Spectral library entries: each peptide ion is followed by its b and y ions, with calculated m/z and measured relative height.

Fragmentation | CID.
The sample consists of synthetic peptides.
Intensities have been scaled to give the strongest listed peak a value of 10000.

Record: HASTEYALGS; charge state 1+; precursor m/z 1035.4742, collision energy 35
510.256 <200> (y5)
526.226 <500> (b5)
689.289 <1801> (b6)
760.326 <3201> (b7)
827.378 <300> (y8)
873.410 <10000> (b8)
930.432 <5698> (b9)

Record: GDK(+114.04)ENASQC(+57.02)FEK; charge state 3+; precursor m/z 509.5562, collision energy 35
147.113 <300> (y1)
173.056 <500> (b2)
272.622 <100> (b4^2)
276.155 <600> (y2)
292.131 <500> (y4^2)
329.643 <400> (b5^2)
356.160 <4199> (y5^2)
365.162 <3601> (b6^2)
399.676 <10000> (y6^2)
408.678 <3301> (b7^2)
415.194 <900> (b3)
423.224 <1200> (y3)
435.195 <1801> (y7^2)
472.707 <1700> (b8^2)
492.216 <3101> (y8^2)
544.236 <1500> (b4)
552.722 <400> (b9^2)
556.737 <700> (y9^2)
583.254 <4299> (y4)
626.257 <900> (b10^2)
658.279 <3401> (b5)
677.806 <5000> (y10^2)
690.778 <3301> (b11^2)
711.313 <6401> (y5)
729.316 <2200> (b6)
798.345 <5601> (y6)
816.348 <400> (b7)
869.382 <300> (y7)

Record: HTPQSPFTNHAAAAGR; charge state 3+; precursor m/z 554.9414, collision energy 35
239.114 <2435> (b2)
303.178 <256> (y3)
327.178 <769> (y7^2)
374.215 <641> (y4)
384.199 <256> (y8^2)
434.723 <256> (y9^2)
445.252 <2435> (y5)
516.289 <2307> (y6)
551.257 <256> (b5)
574.268 <256> (b10^2)
600.299 <2307> (y12^2)
609.786 <256> (b11^2)
645.305 <256> (b12^2)
653.348 <513> (y7)
664.329 <128> (y13^2)
712.855 <10000> (y14^2)
763.379 <1538> (y15^2)
767.391 <256> (y8)
1112.560 <385> (y11)
1199.592 <256> (y12)

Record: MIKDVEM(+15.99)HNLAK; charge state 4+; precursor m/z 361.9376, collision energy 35
218.150 <200> (y2)
245.132 <200> (b2)
331.234 <100> (y3)
334.158 <900> (b8^3)
400.873 <2400> (y10^3)
429.711 <200> (y7^2)
433.546 <200> (b11^3)
438.568 <10000> (y11^3)
445.277 <200> (y4)
479.245 <200> (y8^2)
500.733 <100> (b8^2)
536.758 <500> (y9^2)
600.806 <200> (y10^2)

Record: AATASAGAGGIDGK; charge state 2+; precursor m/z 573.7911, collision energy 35
204.134 <425> (y2)
244.129 <425> (b3)
315.166 <425> (b4)
319.161 <1277> (y3)
402.198 <638> (b5)
416.712 <425> (y10^2)
432.245 <425> (y4)
473.235 <1702> (b6)
489.267 <1277> (y5)
502.754 <10000> (y12^2)
530.257 <638> (b7)
538.273 <1277> (y13^2)
546.288 <3403> (y6)
601.294 <1064> (b8)
617.325 <1277> (y7)
658.315 <425> (b9)
674.347 <6807> (y8)
715.337 <213> (b10)
745.384 <2554> (y9)
828.421 <1064> (b11)
832.416 <3403> (y10)
903.453 <1064> (y11)
943.448 <1277> (b12)
1000.469 <425> (b13)
1004.501 <851> (y12)

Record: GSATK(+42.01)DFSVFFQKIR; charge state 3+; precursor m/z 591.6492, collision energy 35
216.098 <115> (b3)
288.203 <230> (y2)
317.146 <690> (b4)
346.216 <230> (y5^2)
416.298 <230> (y3)
419.750 <460> (y6^2)
469.285 <1035> (y7^2)
487.251 <805> (b5)
512.801 <805> (y8^2)
643.848 <5516> (y10^2)
691.425 <460> (y5)
728.901 <5976> (y11^2)
779.425 <10000> (y12^2)
799.914 <115> (b14^2)
814.943 <5976> (y13^2)
838.493 <460> (y6)

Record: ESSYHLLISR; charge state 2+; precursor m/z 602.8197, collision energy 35
175.119 <400> (y1)
262.151 <2900> (y2)
301.205 <300> (y5^2)
304.114 <200> (b3)
369.735 <4099> (y6^2)
375.235 <5000> (y3)
451.266 <1801> (y7^2)
467.177 <200> (b4)
472.248 <200> (b8^2)
488.319 <10000> (y4)
494.782 <3201> (y8^2)
538.298 <3501> (y9^2)
717.320 <2400> (b6)
738.462 <7998> (y6)
830.404 <1801> (b7)
901.525 <1400> (y7)
943.488 <1700> (b8)
988.557 <1100> (y8)
1030.520 <400> (b9)